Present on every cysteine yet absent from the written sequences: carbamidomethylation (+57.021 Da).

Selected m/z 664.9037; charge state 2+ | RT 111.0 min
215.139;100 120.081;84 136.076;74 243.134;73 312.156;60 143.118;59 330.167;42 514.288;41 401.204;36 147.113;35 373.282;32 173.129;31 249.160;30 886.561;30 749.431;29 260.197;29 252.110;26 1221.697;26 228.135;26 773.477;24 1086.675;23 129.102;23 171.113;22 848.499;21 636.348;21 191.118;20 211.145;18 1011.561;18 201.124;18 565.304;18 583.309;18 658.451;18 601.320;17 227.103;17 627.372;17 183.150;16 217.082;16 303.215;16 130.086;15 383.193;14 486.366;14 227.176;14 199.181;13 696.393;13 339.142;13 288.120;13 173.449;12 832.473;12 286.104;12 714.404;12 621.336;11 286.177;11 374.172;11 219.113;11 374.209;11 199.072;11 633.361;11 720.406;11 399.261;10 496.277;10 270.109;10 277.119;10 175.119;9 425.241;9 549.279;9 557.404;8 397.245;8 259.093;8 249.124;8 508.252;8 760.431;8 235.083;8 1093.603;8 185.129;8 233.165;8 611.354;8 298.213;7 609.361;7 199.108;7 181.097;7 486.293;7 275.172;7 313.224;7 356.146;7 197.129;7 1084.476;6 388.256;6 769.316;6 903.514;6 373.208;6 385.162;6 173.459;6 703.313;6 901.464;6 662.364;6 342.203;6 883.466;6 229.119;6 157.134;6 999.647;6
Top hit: IESILDTAILIK (confident)
Elemental formula: C61H109N13O19; Calculated mass: 1327.7963 Da; Explained intensity: 36%; Bond coverage: 10 of 11; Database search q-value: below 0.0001; Protein match: Heptosyltransferase (HMPREF0397_0426, D5RB41); Location: 283-294; Order taken from the database: I1-E2
Fragment matches: 129.102: y1-18, 130.086: y1-17, 147.113: y1, 215.139: a2, 243.134: b2, 260.197: y2, 270.109: int DTA-18, 286.177: int TAI, 288.120: int DTA, 298.213: int AIL, 312.156: b3-18, 330.167: b3, 342.203: int ILD, 373.282: y3, 399.261: int TAIL, 401.204: int LDTA, 425.241: b4-18, 486.366: y4, 557.404: y5, 658.451: y6, 773.477: y7, 886.561: y8, 999.647: y9, 1086.675: y10
Likely interfering peptide: GLGISSEEPLYVLAFDRK (3+, m/z 665.36): 171.113: b2, 228.135: b3, 303.215: y2, 636.348: y5, 749.431: y6, 848.499: y7, 1011.561: y8, 1221.697: y10

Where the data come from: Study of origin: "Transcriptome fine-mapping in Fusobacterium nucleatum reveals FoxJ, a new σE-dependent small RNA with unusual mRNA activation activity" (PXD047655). The sample was sourced from Fusobacterium nucleatum subsp. nucleatum ATCC 23726. Recorded for this sample: strain: ATCC 23726; material: cells; genome: NZ_CP028109.1. Proteins were subjected to digestion with trypsin. Mass spectrometer Orbitrap Fusion, fragmentation HCD.